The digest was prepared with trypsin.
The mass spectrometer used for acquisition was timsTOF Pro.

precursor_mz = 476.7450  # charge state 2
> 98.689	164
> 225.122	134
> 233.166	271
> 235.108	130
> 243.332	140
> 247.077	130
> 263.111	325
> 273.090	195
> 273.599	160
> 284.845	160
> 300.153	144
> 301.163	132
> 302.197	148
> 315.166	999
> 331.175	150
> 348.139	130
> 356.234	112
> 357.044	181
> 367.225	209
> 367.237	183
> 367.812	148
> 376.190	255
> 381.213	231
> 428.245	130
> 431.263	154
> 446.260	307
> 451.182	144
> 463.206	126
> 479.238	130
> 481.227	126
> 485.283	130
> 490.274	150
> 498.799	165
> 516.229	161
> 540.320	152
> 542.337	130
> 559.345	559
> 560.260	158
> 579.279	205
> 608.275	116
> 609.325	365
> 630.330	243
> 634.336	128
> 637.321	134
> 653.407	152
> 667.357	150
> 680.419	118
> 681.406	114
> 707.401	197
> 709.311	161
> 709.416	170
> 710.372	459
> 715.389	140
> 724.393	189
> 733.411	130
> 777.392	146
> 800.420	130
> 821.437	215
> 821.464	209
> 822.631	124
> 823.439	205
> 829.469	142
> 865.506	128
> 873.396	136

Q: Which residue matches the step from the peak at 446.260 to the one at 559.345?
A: The interval measures 113.085 and matches leucine or isoleucine (L/I), residue mass 113.084.

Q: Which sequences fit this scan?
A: MDFLLEGK (confidence 98%)

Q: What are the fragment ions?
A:
m/z 446.260: y4
m/z 559.345: y5
m/z 821.437: y7
m/z 247.077: b2
m/z 315.166: y3-H2O
m/z 428.245: y4-H2O

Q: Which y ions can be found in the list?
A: y4, y5 and y7.

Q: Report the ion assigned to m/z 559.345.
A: That's y5 at m/z 559.345, in other words the last 5 residues (LLEGK), charge 1+.

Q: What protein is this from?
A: Biotinidase (LOC116066871, A0A8C9ZR97, Sander lucioperca), residues 459 to 466.

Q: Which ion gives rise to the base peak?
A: The ion y3-H2O accounts for m/z 315.166: the last 3 residues (EGK), charge 1+ after loss of water.